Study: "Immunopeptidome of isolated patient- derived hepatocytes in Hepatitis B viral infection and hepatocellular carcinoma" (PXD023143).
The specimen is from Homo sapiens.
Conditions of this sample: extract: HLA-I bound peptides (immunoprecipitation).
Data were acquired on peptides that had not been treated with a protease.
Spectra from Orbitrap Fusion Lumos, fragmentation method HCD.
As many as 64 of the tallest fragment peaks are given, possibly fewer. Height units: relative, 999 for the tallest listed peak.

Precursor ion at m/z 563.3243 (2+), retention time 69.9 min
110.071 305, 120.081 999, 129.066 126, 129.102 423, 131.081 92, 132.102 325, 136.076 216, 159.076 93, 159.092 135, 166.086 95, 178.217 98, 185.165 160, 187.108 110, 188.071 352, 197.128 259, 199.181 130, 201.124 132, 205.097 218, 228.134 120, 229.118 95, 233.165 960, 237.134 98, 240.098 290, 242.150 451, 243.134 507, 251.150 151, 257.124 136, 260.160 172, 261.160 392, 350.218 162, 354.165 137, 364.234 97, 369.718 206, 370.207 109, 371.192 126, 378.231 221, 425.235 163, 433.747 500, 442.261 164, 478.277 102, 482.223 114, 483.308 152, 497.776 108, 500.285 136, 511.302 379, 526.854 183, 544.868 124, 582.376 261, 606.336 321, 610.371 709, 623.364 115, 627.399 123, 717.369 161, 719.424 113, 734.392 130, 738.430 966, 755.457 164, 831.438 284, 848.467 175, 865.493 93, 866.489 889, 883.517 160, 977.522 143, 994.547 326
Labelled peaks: 132.10 (y1); 260.16 (y2); 865.49 (y7); 261.16 (b2); 511.30 (b4); 610.37 (b5); 738.43 (b6); 369.72 (b6^2); 866.49 (b7); 433.75 (b7^2); 994.55 (b8); 497.78 (b8^2); 242.15 (y2-H2O); 243.13 (y2-NH3); 370.21 (y3-H2O); 371.19 (y3-NH3); 425.24 (b7-NH3^2); 977.52 (b8-NH3); 233.17 (a2); 483.31 (a4); 582.38 (a5); 228.13 (int. VQ); 237.13 (int. HV); 251.15 (int. LH); 257.12 (int. QQ); 350.22 (int. LHV); 364.23 (int. LLH); 478.28 (int. LHVQ); 110.07 (immonium H); 120.08 (immonium F)
Top hit: FLLHVQQQI
Conf.: 0.99
Modified residues: none
Molecular formula: C53H84N14O13
Precursor mass error: -0.2 ppm
Backbone bonds with an ion: 6 of 8
Source protein: Protein transport protein Sec24B (SEC24B, O95487)
Neutral mass: 1124.634 Da